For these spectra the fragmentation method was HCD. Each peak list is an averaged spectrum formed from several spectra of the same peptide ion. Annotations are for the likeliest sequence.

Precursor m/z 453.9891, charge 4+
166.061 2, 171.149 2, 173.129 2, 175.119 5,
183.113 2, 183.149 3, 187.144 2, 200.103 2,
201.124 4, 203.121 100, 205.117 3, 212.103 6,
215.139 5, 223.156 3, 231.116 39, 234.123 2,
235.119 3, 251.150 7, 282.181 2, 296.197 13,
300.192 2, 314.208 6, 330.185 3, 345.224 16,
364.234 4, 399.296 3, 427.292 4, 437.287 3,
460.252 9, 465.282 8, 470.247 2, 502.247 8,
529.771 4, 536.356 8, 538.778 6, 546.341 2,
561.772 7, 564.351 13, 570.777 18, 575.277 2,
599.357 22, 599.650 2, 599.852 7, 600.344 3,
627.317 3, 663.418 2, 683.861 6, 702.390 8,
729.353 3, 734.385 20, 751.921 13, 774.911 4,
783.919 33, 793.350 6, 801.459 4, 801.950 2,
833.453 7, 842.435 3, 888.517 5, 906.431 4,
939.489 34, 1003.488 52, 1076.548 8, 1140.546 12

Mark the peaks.
  175.119 y1
  183.113 b2-CH4SO
  282.181 b3-CH4SO
  296.197 internal VTL-H2O
  300.192 internal VVT
  314.208 internal VTL
  345.224 y3
  364.234 internal LIH
  427.292 internal VTLI
  460.252 y4
  465.282 internal TLIH
  470.247 y9-CH4SO^2+
  502.247 y9^2+
  538.778 y10-CH4SO^2+
  561.772 y10-H2O^2+
  570.777 y10^2+
  575.277 y5
  627.317 y11^2+
  683.861 y12^2+
  702.390 y13-CH4SO^2+
  729.353 y7-CH4SO
  734.385 y13^2+
  751.921 y14-CH4SO^2+
  774.911 y14-H2O^2+
  783.919 y14^2+
  793.350 y7
  801.459 y15-CH4SO^2+
  801.950 y15-CH4SO^2+ M+1
  833.453 y15^2+
  842.435 y8-CH4SO
  906.431 y8
  939.489 y9-CH4SO
  1003.488 y9
  1076.548 y10-CH4SO
  1140.546 y10

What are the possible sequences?
M[Oxidation]VVTLIHPIAM[Oxidation]DDGLR - 99%